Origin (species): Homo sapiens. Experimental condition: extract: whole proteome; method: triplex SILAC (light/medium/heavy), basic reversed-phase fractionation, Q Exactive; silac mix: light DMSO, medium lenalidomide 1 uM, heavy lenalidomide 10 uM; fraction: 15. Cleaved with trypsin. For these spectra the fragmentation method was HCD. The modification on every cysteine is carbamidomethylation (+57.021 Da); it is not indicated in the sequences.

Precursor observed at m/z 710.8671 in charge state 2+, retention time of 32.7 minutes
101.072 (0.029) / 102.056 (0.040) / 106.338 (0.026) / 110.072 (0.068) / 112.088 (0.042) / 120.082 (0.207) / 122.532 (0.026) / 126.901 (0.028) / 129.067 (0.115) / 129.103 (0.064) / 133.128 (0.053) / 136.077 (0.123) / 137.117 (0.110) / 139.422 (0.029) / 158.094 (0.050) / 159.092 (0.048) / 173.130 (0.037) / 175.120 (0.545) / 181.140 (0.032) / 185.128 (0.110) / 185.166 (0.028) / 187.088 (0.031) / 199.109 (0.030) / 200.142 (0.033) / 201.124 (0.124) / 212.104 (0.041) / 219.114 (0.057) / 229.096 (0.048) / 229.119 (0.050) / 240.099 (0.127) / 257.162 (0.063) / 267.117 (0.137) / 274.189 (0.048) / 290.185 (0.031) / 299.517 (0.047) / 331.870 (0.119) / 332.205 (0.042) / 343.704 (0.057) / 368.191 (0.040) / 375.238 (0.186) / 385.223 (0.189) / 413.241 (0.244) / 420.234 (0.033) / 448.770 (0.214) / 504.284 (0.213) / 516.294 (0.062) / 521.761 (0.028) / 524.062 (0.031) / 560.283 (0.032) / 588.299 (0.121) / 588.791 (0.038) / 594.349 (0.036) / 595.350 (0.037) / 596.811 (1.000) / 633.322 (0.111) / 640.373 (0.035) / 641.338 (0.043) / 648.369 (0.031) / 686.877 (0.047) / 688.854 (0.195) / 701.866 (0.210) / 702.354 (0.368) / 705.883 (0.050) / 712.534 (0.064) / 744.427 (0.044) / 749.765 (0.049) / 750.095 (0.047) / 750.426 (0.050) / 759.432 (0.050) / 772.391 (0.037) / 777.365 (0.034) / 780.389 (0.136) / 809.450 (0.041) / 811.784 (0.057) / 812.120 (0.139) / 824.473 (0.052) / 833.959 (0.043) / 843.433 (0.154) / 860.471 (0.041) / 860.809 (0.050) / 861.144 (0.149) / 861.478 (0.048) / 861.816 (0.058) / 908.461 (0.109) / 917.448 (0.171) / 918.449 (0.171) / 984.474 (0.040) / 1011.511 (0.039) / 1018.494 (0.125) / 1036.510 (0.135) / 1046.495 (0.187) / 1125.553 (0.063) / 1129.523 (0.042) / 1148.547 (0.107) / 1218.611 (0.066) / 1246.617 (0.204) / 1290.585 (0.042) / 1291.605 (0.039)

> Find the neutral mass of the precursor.
Subtract 1.00728 from the m/z and multiply the result by 2: 1419.720 Da.

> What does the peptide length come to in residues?
Peptide length = 11 residues.

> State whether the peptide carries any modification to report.
No, none.

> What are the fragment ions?
175.120 is y1 +R, 274.189 is y2 +V, 375.238 is y3 +T, 504.284 is y4 +E, 633.322 is y5 +E, 780.389 is y6 +F, 908.461 is y7 +Q, 1036.510 is y8 +Q, 596.811 is y9²⁺ +R, 229.119 is b2 +ID, 385.223 is b3 +R, 641.338 is b5 +QQ, 917.448 is b7 +FE, 1046.495 is b8 +E, 1246.617 is b10 +TV, 158.094 is y1-NH3, 257.162 is y2-NH3, 1018.494 is y8-H2O, 588.299 is y9-NH3²⁺, 368.191 is b3-NH3, 1129.523 is b9-H2O, 201.124 is a2, 1218.611 is a10, 701.866 is precursor-H2O²⁺, 702.354 is precursor-NH3²⁺, 101.072 is imm Q, 102.056 is imm E, 112.088 is imm R-NH3, 120.082 is imm F, 918.449 is b7 iso1

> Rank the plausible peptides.
IDRQQFEETVR (firm, 99%)

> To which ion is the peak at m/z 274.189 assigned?
m/z 274.189 = y2; the last 2 residues (VR), charge 1+.